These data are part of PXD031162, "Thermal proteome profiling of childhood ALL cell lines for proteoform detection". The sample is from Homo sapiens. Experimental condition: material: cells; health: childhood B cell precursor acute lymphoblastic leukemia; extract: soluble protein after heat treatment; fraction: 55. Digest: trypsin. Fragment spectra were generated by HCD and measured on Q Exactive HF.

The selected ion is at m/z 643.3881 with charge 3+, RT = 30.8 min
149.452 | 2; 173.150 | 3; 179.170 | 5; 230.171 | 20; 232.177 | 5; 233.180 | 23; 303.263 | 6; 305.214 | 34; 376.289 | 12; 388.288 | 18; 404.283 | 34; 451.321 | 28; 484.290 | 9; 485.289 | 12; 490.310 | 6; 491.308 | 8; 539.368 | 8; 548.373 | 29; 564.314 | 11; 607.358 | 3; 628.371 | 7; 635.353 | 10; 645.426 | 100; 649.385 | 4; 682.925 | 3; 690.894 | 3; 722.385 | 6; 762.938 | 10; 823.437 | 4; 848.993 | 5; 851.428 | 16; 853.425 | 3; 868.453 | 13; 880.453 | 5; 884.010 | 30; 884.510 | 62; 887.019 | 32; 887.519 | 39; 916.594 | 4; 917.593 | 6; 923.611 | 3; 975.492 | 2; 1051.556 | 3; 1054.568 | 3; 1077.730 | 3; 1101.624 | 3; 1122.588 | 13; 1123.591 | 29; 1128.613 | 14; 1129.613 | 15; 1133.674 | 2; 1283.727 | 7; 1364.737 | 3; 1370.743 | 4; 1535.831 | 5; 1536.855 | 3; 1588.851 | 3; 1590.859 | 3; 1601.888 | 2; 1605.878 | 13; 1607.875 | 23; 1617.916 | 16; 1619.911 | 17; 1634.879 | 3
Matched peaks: 451.321 -> y1 +K(+304.21), 548.373 -> y2 +P, 645.426 -> y3 +P, 1077.730 -> y4 +K(+304.21), 539.368 -> y4++, 682.925 -> y7++ +ASE, 762.938 -> y8++ +C(+57.02), 404.283 -> b1 +(+304.21)-V, 564.314 -> b2 +C(+57.02), 635.353 -> b3 +A, 722.385 -> b4 +S, 851.428 -> b5 +E, 1283.727 -> b6 +K(+304.21), 690.894 -> b7++ +P, 376.289 -> a1, 607.358 -> a3, 823.437 -> a5, 649.385 -> internal SEK(+304.21), 305.214 -> tag ion
Suggested sequence: (+304.21)-VC(+57.02)ASEK(+304.21)PPK(+304.21)
Confidence: very strong, 99%
Modified residues: a TMTpro tag on the N-terminus, carbamidomethylation on C2, a TMTpro tag on K6 and a TMTpro tag on K9 | Matched intensity: 39% | Bond coverage: 8 of 8 | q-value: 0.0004 | Source protein: Ubiquitin carboxyl-terminal hydrolase 5 (USP5, P45974) | Residues: 837-845 | Organism: Homo sapiens | Order taken from the database: none